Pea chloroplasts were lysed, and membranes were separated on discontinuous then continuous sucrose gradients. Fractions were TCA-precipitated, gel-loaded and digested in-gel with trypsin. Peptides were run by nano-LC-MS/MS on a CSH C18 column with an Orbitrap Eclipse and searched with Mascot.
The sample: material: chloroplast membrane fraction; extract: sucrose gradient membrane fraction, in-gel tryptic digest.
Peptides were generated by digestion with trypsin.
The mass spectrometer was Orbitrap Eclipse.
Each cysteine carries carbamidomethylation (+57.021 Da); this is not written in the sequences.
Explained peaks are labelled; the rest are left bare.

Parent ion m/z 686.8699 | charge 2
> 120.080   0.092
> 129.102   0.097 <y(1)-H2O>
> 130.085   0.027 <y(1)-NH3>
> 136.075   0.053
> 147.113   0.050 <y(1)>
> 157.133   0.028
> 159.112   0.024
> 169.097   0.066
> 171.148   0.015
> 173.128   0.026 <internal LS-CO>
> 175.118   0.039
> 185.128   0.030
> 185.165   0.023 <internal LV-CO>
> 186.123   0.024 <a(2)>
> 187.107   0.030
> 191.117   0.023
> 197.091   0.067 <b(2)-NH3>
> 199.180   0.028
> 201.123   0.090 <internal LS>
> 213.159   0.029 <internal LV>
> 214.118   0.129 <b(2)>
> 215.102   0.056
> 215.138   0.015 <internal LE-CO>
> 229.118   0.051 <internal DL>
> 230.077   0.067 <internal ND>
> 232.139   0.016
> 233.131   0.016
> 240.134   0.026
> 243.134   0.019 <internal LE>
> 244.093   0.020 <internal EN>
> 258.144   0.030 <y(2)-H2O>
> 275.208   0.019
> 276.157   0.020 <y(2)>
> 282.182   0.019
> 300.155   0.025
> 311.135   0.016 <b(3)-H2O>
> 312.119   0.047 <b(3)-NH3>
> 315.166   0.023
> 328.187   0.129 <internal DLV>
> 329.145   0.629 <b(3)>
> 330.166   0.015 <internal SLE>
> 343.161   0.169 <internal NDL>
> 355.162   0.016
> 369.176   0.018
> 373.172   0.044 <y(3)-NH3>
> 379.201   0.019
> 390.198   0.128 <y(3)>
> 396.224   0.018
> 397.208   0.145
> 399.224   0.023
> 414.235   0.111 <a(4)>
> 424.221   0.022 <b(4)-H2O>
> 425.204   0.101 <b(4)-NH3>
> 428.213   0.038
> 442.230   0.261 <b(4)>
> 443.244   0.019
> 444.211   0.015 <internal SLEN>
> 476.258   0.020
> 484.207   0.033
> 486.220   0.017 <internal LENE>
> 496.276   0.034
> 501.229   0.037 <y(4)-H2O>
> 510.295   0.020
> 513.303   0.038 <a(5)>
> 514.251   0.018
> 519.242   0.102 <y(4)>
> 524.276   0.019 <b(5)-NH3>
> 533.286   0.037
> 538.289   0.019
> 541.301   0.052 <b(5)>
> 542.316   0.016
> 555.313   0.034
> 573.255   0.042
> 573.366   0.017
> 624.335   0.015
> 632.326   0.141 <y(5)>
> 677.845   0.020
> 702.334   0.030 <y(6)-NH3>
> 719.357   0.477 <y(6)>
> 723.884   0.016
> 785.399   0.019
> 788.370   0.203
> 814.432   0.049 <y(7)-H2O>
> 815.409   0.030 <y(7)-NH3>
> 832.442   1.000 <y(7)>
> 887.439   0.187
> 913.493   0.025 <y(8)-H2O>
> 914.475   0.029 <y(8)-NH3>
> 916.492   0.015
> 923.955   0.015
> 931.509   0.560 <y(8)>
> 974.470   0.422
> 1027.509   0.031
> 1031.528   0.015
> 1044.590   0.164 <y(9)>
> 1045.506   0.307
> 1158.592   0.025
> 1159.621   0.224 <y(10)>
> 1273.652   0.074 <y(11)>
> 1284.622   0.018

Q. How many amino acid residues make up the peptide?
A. 12 amino acid residues.

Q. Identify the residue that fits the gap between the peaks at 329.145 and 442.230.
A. The observed gap, 113.085, agrees with the residue mass of leucine or isoleucine (L/I), 113.084.

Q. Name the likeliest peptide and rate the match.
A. VNDLVLSLENEK (99%)